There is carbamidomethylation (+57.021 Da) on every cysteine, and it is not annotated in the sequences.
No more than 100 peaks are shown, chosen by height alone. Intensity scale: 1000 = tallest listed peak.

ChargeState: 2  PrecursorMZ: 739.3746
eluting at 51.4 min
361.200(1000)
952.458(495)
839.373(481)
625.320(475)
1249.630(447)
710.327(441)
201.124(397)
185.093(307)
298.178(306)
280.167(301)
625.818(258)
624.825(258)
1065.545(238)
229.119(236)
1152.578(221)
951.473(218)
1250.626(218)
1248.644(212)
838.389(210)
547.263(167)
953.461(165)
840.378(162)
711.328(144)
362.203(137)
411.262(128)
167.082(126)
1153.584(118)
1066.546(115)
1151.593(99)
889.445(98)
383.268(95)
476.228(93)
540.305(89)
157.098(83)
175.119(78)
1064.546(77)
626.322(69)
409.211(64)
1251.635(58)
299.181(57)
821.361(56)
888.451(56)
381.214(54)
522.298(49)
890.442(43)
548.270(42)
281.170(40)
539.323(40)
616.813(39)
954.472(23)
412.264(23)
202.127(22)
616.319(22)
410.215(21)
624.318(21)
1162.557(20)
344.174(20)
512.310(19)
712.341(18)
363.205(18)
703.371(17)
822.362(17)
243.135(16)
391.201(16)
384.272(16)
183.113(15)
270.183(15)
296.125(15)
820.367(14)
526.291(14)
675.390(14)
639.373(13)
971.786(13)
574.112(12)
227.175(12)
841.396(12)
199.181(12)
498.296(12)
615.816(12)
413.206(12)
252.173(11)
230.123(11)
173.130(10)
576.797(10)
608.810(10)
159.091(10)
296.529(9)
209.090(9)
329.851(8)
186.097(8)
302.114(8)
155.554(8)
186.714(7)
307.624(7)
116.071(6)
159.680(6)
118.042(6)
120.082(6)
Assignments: 175.119 = y1 +R; 361.200 = y2 +W; 476.228 = y3 +D; 547.263 = y4 +A; 710.327 = y5 +Y; 839.373 = y6 +Q[+0.9840]; 952.458 = y7 +L; 1065.545 = y8 +L; 1152.578 = y9 +S; 576.797 = y9++; 1249.630 = y10 +P; 625.320 = y10++; 229.119 = b2 +VE; 413.206 = b4 +PS; 526.291 = b5 +L; 639.373 = b6 +L; 344.174 = y2-NH3; 821.361 = y6-H2O; 616.319 = y10-H2O++; 201.124 = a2; 298.178 = a3; 498.296 = a5; 157.098 = internal PS-CO; 167.082 = internal PS-H2O; 185.093 = internal PS; 199.181 = internal LL-CO; 227.175 = internal LL; 243.135 = internal LQ[+0.9840]; 302.114 = internal DW; 411.262 = internal PSLL; 540.305 = internal PSLLQ[+0.9840]; 703.371 = internal PSLLQ[+0.9840]Y; 159.091 = immonium W; 186.097 = internal PS isotope; 202.127 = a2 isotope; 230.123 = b2 isotope; 299.181 = a3 isotope; 362.203 = y2 isotope; 363.205 = y2 2nd isotope; 412.264 = internal PSLL isotope; 548.270 = y4 isotope; 625.818 = y10++ isotope; 626.322 = y10++ 2nd isotope; 711.328 = y5 isotope; 822.362 = y6-H2O isotope; 840.378 = y6 isotope; 953.461 = y7 isotope; 954.472 = y7 2nd isotope; 1066.546 = y8 isotope; 1153.584 = y9 isotope; 1250.626 = y10 isotope; 1251.635 = y10 2nd isotope
ID: VEPSLLQ[+0.9840]YADWR
Match probability: 0.99
Other candidates: -
PTMs: deamidation on Q7
Formula: C68H100N16O21
Calculated mass: 1476.7249 Da
Explained intensity: 77%
Bond coverage: 10 of 11
Taxon: Homo sapiens
Precursor neutral mass: 1476.735 Da

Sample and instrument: Sample source (organism): Homo sapiens. Proteins were cut into peptides with trypsin. Precursors were fragmented using HCD.